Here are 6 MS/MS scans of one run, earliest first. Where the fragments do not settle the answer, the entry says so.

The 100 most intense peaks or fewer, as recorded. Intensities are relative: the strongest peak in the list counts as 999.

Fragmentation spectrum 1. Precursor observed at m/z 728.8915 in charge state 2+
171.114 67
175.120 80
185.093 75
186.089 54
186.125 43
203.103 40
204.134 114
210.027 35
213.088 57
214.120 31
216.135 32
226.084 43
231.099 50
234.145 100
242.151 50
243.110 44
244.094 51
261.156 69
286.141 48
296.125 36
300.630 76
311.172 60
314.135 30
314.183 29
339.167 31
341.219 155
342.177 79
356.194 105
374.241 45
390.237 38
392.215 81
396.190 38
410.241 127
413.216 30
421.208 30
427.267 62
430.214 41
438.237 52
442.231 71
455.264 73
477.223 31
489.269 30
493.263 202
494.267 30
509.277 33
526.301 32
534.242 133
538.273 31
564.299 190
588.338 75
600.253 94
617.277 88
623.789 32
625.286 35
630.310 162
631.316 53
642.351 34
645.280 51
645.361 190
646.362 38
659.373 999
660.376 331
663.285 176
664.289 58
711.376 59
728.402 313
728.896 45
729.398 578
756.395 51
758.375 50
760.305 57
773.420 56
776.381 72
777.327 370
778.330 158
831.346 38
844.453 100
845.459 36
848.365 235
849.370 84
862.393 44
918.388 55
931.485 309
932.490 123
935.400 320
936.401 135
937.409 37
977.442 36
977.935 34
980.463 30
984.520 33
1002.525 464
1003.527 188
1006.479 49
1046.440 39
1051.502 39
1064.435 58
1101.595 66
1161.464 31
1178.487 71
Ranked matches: {"LGANVASAQGP[Oxidation]TGLGK": "moderate"}
Interpreted peaks:
  1002.525 y11
  931.485 y10
  645.361 y7
  1003.527 y11 M+1
  932.490 y10 M+1
  204.134 y2
  356.194 b4
  844.453 y9
  342.177 int GANV
  588.338 y6
  455.264 b5
  442.231 int P[Oxidation]TGLG
  171.114 b2
  1101.595 y12
  427.267 a5
  773.420 y8
  438.237 b5-NH3
  756.395 y8-NH3
  242.151 b3
  728.896 precursor²⁺
  374.241 y4
  243.110 int GAN
  186.125 y2-H2O
  646.362 y7 M+1
  845.459 y9 M+1
  984.520 y11-H2O
  509.277 b6-NH3
  526.301 b6
  339.167 b4-NH3

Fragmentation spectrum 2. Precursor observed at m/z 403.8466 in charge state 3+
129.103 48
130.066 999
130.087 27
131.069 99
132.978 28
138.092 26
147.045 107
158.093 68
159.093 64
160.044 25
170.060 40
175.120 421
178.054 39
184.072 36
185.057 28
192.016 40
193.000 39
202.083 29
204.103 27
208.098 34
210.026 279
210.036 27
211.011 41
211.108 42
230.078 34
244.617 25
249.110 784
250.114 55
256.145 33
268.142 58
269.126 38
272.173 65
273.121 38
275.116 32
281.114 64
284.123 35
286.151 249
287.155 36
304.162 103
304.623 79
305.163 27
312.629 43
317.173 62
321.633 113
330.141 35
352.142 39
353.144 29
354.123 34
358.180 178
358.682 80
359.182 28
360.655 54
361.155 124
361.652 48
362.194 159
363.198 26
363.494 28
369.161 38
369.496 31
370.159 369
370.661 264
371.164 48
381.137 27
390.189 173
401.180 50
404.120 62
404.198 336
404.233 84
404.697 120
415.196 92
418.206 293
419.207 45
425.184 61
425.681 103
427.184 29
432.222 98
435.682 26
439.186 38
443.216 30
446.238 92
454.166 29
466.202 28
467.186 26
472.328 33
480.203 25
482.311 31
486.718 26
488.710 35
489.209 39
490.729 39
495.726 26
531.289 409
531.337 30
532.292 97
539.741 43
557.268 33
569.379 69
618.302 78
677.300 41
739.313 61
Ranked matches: unknown

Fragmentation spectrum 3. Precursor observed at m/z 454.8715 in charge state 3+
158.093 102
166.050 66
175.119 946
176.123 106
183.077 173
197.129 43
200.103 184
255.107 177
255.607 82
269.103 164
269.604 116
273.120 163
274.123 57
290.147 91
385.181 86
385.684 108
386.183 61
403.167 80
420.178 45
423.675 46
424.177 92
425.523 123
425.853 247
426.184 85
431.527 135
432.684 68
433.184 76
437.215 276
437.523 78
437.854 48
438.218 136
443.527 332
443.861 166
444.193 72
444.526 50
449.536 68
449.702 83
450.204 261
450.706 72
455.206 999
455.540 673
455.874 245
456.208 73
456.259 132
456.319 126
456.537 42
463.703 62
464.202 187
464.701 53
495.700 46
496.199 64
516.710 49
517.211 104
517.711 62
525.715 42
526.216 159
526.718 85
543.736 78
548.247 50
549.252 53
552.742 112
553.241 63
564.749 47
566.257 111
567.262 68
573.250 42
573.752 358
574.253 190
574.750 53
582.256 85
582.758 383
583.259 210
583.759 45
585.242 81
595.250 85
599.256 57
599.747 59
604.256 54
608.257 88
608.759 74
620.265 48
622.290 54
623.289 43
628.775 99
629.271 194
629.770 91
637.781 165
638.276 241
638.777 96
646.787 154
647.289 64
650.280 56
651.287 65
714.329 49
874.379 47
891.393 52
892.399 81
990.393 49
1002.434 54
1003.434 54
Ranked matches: {"AQLGEIFEFDR and a calcium ion in place of two protons (+37.947 Da), position not fixed by the fragments": "high"}
Interpreted peaks:
  175.119 y1
  437.215 y3
  200.103 b2
  183.077 b2-NH3
  637.781 y10-NH3²⁺
  273.120 y2-NH3
  438.218 y3 M+1
  566.257 y4
  176.123 y1 M+1
  158.093 y1-NH3
  290.147 y2
  582.256 y9²⁺
  567.262 y4 M+1
  274.123 y2-NH3 M+1
  650.280 b6
  622.290 a6
  548.247 y4-H2O
  516.710 y8-H2O²⁺
  623.289 a6 M+1
  573.250 y9-H2O²⁺
  525.715 y8²⁺

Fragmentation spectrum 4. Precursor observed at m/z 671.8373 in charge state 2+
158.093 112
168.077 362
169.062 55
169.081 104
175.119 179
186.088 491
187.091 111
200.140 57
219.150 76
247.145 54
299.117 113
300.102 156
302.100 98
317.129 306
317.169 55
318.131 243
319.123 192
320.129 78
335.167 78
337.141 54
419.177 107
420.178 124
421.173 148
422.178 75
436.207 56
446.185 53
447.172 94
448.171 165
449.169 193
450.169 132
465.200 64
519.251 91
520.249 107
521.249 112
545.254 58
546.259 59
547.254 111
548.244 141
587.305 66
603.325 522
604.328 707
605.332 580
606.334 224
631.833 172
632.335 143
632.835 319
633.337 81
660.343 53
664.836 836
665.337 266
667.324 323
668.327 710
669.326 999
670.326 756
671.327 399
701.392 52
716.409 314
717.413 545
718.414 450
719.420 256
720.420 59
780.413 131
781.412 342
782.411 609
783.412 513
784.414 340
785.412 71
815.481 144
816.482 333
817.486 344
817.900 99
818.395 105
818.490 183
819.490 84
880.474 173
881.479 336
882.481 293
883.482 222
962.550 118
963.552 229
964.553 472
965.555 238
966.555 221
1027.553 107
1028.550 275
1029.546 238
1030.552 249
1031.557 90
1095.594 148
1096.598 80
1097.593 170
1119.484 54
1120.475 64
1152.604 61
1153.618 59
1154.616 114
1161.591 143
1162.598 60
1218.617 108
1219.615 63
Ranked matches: {"QGMFVLPFM[Oxidation]TR": "moderate"}
Interpreted peaks:
  603.325 y5-CH4SO
  186.088 b2
  168.077 b2-H2O
  667.324 y5
  716.409 y6-CH4SO
  317.129 b3
  175.119 y1
  300.102 b3-NH3
  815.481 y7-CH4SO
  780.413 y6
  962.550 y8-CH4SO
  299.117 b3-H2O
  158.093 a2
  187.091 b2 M+1
  169.081 b2-H2O M+1
  447.172 b4-NH3
  545.254 b5-H2O
  169.062 b2-NH3
  446.185 b4-H2O

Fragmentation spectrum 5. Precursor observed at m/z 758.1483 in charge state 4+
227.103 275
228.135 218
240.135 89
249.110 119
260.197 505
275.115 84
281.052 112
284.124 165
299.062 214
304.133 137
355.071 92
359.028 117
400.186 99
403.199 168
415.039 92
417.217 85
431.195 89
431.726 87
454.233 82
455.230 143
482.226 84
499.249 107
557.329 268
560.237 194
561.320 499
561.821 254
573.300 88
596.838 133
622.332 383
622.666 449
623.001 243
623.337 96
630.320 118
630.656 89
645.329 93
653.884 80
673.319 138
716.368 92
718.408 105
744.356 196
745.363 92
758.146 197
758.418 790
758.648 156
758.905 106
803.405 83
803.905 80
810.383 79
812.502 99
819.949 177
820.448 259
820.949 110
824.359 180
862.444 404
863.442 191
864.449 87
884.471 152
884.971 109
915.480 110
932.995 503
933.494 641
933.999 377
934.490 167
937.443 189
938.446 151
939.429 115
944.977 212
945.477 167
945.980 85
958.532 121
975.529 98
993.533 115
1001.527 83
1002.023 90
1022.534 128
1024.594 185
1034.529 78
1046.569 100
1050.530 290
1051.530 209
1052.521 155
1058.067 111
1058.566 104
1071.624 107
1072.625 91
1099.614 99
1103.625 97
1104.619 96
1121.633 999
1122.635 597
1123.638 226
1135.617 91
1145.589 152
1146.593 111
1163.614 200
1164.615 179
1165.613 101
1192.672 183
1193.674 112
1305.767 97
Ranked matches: {"GDLNVGM[Oxidation]VLILPEGFELAPPDRVPAEIK + an aluminium ion in place of three protons (+23.958 Da) (site open)": "high"}
Interpreted peaks:
  1121.633 y10
  1122.635 y10 M+1
  260.197 y2
  561.320 y10²⁺
  557.329 y5
  820.448 y15²⁺ M+1
  561.821 y10²⁺ M+1
  1123.638 y10 M+2
  944.977 y17²⁺
  758.146 precursor⁴⁺
  1024.594 y9
  1192.672 y11
  819.949 y15²⁺
  403.199 int VGM[Oxidation]V
  945.477 y17²⁺ M+1
  304.133 int VGM[Oxidation]
  596.838 y11²⁺
  630.320 y17³⁺
  1193.674 y11 M+1
  1058.067 y19²⁺
  820.949 y15²⁺ M+2
  915.480 y25³⁺
  499.249 b5
  1058.566 y19²⁺ M+1
  812.502 y7
  400.186 b4
  1305.767 y12
  1103.625 y10-H2O
  1104.619 y10-H2O M+1
  1002.023 y18²⁺ M+1
  630.656 y17³⁺ M+1
  945.980 y17²⁺ M+2
  417.217 int GM[Oxidation]VL
  482.226 b5-NH3
  1001.527 y18²⁺

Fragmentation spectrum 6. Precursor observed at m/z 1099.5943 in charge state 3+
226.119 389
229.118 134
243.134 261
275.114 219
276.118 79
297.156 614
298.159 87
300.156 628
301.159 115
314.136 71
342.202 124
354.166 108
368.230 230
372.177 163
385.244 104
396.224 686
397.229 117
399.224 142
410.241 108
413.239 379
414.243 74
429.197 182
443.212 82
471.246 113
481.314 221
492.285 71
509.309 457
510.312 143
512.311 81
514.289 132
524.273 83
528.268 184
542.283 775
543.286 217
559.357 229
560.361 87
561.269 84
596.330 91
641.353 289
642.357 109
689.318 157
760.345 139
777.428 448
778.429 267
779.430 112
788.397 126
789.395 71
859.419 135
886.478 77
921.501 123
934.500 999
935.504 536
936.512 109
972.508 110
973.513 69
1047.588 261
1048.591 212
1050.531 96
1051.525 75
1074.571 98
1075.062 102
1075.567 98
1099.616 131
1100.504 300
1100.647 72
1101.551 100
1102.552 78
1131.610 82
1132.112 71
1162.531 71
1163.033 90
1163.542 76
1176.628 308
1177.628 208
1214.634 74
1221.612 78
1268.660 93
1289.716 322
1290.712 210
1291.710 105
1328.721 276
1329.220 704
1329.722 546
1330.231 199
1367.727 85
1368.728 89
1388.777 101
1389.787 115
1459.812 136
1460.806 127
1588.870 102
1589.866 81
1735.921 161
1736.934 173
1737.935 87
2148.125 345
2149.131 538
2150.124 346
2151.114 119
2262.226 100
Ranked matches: {"AVEIEVPQAVLPDTVFEAVIELPYDK[Carbamidomethyl]QVK": "moderate", "AVEIEVPQAVLPDTVFEAVIELPYDKQVK[Carbamidomethyl]": "very low"}
Interpreted peaks (best match):
  934.500 y7
  542.283 b5
  1329.220 y23²⁺ M+1
  396.224 int VPQA
  300.156 b3
  297.156 int PQA
  1329.722 y23²⁺ M+2
  2149.131 y18 M+1
  935.504 y7 M+1
  509.309 int PQAVL
  413.239 b4
  2150.124 y18 M+2
  2148.125 y18
  1289.716 y10
  1176.628 y9
  641.353 b6
  1328.721 y23²⁺
  1047.588 y8
  559.357 y4
  543.286 b5 M+1
  1048.591 y8 M+1
  1290.712 y10 M+1
  1177.628 y9 M+1
  1330.231 y23²⁺ M+3
  1736.934 y14 M+1
  372.177 int EIE
  1735.921 y14
  689.318 int PDTVFE
  510.312 int PQAVL M+1
  1459.812 y12
  514.289 a5
  1460.806 y12 M+1
  788.397 int PYDK[Carbamidomethyl]QV
  342.202 int VEI
  2151.114 y18 M+3
  397.229 int VPQA M+1
  301.159 b3 M+1
  1389.787 y11 M+1
  471.246 int VEIE
  642.357 b6 M+1
  936.512 y7 M+2
  354.166 int EIE-H2O
  1291.710 y10 M+2
  385.244 a4
  1588.870 y13
  1388.777 y11
  1074.571 y18²⁺
  1737.935 y14 M+2
  560.361 y4 M+1
  298.159 int PQA M+1
  561.269 int PYDK[Carbamidomethyl]
  524.273 b5-H2O
  1589.866 y13 M+1
  414.243 b4 M+1
  789.395 int PYDK[Carbamidomethyl]QV M+1
  314.136 int PDT

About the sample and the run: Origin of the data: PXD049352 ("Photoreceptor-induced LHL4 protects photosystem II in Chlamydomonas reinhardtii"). The biological material was derived from Chlamydomonas reinhardtii. Mildly lysed cells crosslinked with DMTMM, thylakoids purified and separated by BN-PAGE; LHL4 bands excised, re-crosslinked, in-gel digested; 180 min LC gradient, Orbitrap Exploris 480, stepped HCD, charge 3-8. Proteolysis: trypsin. Which instrument? Orbitrap Exploris 480.